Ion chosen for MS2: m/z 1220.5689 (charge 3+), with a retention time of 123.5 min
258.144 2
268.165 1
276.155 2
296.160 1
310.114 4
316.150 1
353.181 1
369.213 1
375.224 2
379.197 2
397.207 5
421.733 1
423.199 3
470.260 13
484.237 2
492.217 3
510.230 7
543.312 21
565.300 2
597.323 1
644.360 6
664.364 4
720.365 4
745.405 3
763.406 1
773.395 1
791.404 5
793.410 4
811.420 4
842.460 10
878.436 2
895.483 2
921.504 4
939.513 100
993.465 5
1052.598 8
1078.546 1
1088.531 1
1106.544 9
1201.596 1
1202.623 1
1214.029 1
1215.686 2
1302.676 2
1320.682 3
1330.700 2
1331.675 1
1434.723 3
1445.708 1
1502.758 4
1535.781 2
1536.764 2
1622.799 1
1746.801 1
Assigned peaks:
939.513,y9
543.312,y5
470.260,y9^2+
842.460,y8
1106.544,b11
1052.598,y10
510.230,b5
644.360,y6
791.404,b8
397.207,int(PPTT)
993.465,b10
921.504,y9-H2O
310.114,b3
720.365,b7
1434.723,b14
745.405,y7
492.217,b5-H2O
1320.682,b13
423.199,b4
1302.676,b13-H2O
484.237,int(PLASD)
276.155,y2
565.300,int(PPTTPA)
878.436,b9
1535.781,b15
1330.700,y12
375.224,y3
258.144,y2-H2O
773.395,b8-H2O
597.323,int(PLASDI)
421.733,y8^2+
369.213,int(SPLA)
1746.801,y16
1622.799,b16
296.160,int(PPT)
1088.531,b11-H2O
1445.708,y13
268.165,int(PAV)
316.150,int(DLS)
763.406,a8
1078.546,a11
Proposed sequence: GHDLSPLASDILTNTSGSM(+15.99)DEGDDYLPPTTPAVEK
Confidence: secure
PTMs: oxidation on M19
Calculated monoisotopic mass: 3658.6832 Da
Mass error: +0.4 ppm
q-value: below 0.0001
Protein match: Microtubule-associated protein 2 (Map2, P20357)
Position in protein: 722-756
Residues the ladder does not order: G1-D3, P6-L7, L12-T13, G17-M19, D20-G22, D24-Y25, P31-A32, E34-K35

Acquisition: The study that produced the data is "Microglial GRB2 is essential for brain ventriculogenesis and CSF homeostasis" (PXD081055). Sampled organism(s): Mus musculus. Sample conditions: material: whole brain; genotype: wild type (Grb2 fl/fl control). Cleavage enzyme: trypsin. Fragmentation: HCD; instrument: Q Exactive Plus.